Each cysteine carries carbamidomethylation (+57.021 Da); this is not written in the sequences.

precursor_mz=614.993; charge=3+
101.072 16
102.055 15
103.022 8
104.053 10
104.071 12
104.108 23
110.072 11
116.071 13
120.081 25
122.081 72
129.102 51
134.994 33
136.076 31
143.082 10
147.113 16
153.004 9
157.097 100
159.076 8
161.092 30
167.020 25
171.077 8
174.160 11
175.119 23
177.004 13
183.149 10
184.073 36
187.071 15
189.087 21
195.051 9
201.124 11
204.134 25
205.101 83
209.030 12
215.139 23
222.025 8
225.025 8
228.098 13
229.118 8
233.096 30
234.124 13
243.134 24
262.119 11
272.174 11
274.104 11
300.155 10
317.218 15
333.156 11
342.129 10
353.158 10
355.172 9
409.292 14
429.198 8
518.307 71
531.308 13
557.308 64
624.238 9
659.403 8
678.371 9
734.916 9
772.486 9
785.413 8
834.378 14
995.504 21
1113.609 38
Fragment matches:
| m/z | ion |
|---|---|
| 557.308 | y9++ |
| 1113.609 | y9+ |
| 161.092 | a2+ |
| 175.119 | y1+ |
| 189.087 | b2+ |
| 102.055 | Imm-E |
| 531.308 | y4+ |
| 228.098 | b3-H2O+ |
| 274.104 | int. SGE |
| 272.174 | y2+ |
| 104.053 | Imm-M |
| 300.155 | int. GEI |
| 342.129 | int. PED |
| 678.371 | y11++ |
| 772.486 | y6+ |
| 734.916 | y12++ |
| 429.198 | int. GEIE |
| 171.077 | b2-H2O+ |
| 659.403 | y5+ |
Likeliest peptide: TSGEIELPEDLKMKPR
Assignment confidence: secure, 99%
Other contenders: n/a
Monoisotopic mass: 1841.9557 Da
Explained intensity: 24%
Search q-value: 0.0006

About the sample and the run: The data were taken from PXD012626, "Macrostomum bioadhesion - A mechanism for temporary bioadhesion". The sample comes from Macrostomum lignano. The sample: strain: DV1. Peptides were generated by digestion with trypsin. Fragmentation was carried out by HCD, with Q Exactive as the instrument.